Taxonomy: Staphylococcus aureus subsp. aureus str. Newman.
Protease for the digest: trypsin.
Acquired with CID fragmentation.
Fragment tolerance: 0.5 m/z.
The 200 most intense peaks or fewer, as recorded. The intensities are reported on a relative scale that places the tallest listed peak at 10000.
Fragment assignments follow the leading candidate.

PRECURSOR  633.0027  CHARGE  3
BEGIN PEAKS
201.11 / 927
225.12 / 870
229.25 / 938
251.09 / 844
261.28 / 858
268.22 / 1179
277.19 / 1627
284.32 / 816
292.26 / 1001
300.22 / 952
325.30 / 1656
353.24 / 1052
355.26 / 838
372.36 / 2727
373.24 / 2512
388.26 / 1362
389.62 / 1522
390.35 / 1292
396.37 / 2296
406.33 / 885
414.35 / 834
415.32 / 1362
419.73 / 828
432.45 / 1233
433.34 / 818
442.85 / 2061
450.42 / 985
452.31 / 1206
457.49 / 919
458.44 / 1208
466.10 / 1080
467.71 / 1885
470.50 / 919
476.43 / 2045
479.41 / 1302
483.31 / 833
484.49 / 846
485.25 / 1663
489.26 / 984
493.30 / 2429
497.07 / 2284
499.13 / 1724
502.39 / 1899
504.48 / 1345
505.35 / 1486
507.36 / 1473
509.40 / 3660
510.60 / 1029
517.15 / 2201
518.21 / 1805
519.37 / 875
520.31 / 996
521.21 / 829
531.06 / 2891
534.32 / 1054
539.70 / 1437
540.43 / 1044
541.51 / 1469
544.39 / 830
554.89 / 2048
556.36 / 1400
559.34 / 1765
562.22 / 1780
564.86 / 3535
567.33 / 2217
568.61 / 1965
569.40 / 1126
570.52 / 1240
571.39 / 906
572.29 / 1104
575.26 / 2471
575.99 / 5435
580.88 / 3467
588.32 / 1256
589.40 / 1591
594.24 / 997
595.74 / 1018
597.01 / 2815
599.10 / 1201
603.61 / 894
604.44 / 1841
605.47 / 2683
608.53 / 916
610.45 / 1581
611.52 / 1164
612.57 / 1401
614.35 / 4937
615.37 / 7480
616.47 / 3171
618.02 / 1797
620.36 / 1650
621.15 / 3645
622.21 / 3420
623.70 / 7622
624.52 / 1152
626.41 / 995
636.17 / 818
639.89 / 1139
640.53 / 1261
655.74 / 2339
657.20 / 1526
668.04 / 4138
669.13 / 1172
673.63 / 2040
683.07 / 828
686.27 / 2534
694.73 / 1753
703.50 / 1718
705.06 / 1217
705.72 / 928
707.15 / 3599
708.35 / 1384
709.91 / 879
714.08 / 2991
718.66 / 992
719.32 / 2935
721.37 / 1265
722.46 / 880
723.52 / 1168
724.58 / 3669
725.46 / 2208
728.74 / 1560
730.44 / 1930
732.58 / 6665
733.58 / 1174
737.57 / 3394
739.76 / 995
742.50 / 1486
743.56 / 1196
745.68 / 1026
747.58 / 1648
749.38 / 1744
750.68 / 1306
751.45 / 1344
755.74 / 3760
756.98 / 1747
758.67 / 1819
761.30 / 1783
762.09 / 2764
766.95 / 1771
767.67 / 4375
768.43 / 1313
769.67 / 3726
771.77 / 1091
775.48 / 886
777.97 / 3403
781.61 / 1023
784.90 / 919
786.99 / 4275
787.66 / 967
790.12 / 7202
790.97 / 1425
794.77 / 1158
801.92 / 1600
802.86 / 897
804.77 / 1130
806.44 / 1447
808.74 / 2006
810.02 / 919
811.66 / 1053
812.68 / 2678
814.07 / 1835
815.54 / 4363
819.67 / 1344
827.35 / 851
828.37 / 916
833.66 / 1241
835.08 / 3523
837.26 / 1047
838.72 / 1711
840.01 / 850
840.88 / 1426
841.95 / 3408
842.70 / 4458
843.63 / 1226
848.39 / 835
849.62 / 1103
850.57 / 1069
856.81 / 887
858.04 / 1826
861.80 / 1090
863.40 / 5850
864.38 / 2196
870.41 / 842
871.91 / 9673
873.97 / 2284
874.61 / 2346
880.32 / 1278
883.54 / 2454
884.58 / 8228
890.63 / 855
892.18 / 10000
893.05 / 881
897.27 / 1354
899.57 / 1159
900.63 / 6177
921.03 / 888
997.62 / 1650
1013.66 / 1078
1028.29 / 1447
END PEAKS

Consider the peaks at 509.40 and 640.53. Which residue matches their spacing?
The spacing of 131.13 matches methionine (M), whose residue mass is 131.04.

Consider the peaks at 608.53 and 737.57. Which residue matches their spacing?
The observed gap, 129.04, agrees with the residue mass of glutamate (E), 129.04.

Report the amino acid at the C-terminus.
K, lysine.

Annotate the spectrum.
y2 (268.22), y3 (325.30), y4 (396.37), y5 (509.40), y5 isotope (510.60), b10^2+ (564.86), y10^2+ (580.88), b6 (608.53), y6 (640.53), b7 (737.57), y7 (769.67), b14^2+ (786.99), b15^2+ (815.54), b16^2+ (871.91), y8 (884.58), b8 (900.63), y9 (997.62), b9 (1013.66)

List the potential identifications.
  AGK(+8.01)TEIEYLDEMIAGIK(+8.01) (99%)

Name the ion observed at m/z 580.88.
m/z 580.88 is assigned as y10^2+, that is, the last 10 residues (YLDEMIAGIK), charge 2+.